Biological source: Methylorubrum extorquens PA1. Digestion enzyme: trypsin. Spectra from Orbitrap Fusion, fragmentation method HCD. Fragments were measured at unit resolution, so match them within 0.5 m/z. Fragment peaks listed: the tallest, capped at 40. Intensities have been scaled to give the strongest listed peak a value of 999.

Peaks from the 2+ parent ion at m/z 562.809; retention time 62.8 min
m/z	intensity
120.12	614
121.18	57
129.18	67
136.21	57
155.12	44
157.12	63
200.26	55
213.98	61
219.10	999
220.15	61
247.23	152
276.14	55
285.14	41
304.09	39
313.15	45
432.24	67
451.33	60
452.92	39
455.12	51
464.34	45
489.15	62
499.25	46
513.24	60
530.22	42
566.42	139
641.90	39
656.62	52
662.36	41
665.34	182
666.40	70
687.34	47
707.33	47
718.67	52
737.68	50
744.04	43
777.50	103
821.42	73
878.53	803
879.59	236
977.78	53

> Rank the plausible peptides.
FVGGVVDLYR 99%

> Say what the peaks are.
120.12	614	n/a
121.18	57	n/a
129.18	67	n/a
136.21	57	imm Y
155.12	44	n/a
157.12	63	y1-H2O
200.26	55	n/a
213.98	61	n/a
219.10	999	a2
220.15	61	n/a
247.23	152	b2
276.14	55	a3
285.14	41	n/a
304.09	39	b3
313.15	45	n/a
432.24	67	n/a
451.33	60	y3
452.92	39	n/a
455.12	51	n/a
464.34	45	n/a
489.15	62	n/a
499.25	46	n/a
513.24	60	n/a
530.22	42	n/a
566.42	139	y4
641.90	39	n/a
656.62	52	n/a
662.36	41	n/a
665.34	182	y5
666.40	70	y5 M+1
687.34	47	n/a
707.33	47	n/a
718.67	52	n/a
737.68	50	n/a
744.04	43	n/a
777.50	103	n/a
821.42	73	y7
878.53	803	y8
879.59	236	y8 M+1
977.78	53	y9

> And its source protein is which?
ABC transporter ATP-binding protein (BK022_05955, A0A1S1P6Z4), residues 309 to 318; number of other genes with the same peptide: 2.

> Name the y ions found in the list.
y3, y4, y5, y7, y8 and y9.

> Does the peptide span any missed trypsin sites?
No missed cleavages.

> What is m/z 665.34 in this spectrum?
m/z 665.34 is due to y5, that is, the last 5 residues (VDLYR), charge 1+.